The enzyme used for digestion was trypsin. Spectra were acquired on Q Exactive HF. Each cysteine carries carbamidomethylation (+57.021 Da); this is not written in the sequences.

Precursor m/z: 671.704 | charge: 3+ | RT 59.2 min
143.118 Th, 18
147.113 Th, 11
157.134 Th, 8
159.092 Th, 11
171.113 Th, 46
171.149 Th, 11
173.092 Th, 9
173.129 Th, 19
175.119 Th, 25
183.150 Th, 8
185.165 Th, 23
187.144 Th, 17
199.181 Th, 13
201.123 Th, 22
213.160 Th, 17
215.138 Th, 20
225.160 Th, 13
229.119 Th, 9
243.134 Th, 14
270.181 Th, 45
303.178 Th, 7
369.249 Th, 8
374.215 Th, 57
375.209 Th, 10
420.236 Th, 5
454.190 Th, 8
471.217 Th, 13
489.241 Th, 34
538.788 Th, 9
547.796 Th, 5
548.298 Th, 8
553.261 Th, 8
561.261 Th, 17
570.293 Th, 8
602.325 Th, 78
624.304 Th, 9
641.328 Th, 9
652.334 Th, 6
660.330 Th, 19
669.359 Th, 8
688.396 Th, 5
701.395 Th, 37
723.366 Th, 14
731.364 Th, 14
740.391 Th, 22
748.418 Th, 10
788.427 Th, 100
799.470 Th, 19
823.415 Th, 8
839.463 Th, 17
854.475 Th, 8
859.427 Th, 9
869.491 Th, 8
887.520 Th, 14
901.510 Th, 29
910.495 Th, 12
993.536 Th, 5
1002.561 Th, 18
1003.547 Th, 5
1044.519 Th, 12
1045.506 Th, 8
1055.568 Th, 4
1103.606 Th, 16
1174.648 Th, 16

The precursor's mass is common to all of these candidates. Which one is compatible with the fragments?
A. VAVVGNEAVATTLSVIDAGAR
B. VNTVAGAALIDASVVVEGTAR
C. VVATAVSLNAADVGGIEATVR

Answer: A

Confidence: 99%
Labelled peaks:
  175.119 y1
  303.178 y3
  374.215 y4
  489.241 y5
  602.325 y6
  701.395 y7
  788.427 y8
  901.510 y9
  1002.561 y10
  1103.606 y11
  1174.648 y12
  171.113 b2
  270.181 b3
  369.249 b4
  669.359 b7
  740.391 b8
  839.463 b9
  910.495 b10
  652.334 b7-NH3
  723.366 b8-NH3
  993.536 b11-H2O
  143.118 a2
  173.092 int(AT)
  173.129 int(LS-CO)
  185.165 int(VI-CO)
  187.144 int(TL-CO)
  201.123 int(LS)
  213.160 int(VI)
  215.138 int(TL)
  229.119 int(ID)
Further peaks fit a co-eluting peptide: IELVEALTVGQQAVGEAER (3+), giving b2 243.134, y5 561.261, y6 660.330, y7 731.364, y8 859.427